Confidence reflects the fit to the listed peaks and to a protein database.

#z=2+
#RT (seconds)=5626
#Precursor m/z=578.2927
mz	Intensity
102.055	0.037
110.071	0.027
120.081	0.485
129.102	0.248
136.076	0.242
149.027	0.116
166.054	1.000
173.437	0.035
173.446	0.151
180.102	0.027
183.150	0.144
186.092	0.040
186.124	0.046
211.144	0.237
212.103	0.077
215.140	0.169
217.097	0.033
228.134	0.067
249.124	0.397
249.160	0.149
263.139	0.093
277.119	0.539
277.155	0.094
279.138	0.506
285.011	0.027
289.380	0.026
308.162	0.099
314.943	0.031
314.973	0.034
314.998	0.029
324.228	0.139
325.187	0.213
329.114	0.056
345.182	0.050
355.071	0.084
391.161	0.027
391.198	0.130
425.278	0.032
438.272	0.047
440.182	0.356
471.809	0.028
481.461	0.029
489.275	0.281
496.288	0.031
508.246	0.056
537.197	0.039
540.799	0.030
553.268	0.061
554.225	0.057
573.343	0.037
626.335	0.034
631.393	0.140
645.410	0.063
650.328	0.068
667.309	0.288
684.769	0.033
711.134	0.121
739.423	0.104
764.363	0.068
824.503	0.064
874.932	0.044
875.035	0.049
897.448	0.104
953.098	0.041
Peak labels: 102.055 immonium E; 120.081 immonium F; 136.076 immonium Y; 166.054 y(1); 183.150 internal-PL-28; 211.144 internal-PL; 212.103 internal-NP; 215.140 y(2)-64; 228.134 internal-IN; 249.124 a(2); 249.160 internal-YI-28; 277.119 b(2); 277.155 internal-YI; 279.138 y(2); 324.228 internal-PLL; 325.187 internal-INP; 391.198 internal-YIN; 425.278 y(4)-64; 438.272 internal-INPL; 440.182 b(3); 489.275 y(4); 553.268 b(4); 667.309 b(5); 764.363 b(6)
Ranking:
- FEYINPLLM(+15.99): very strong, 99%
Modifications: oxidation on M9
Elemental formula: C55H82N10O15S
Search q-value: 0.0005
From protein: Protein kinase C iota type (PRKCI, P41743)
Residues: 582-590
Measured neutral mass: 1154.571 Da
Order not fixed by the main ion series: F1-E2

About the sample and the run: Organism: Homo sapiens. Prep note: protease digestion skipped. Note that the instrument was Orbitrap Fusion.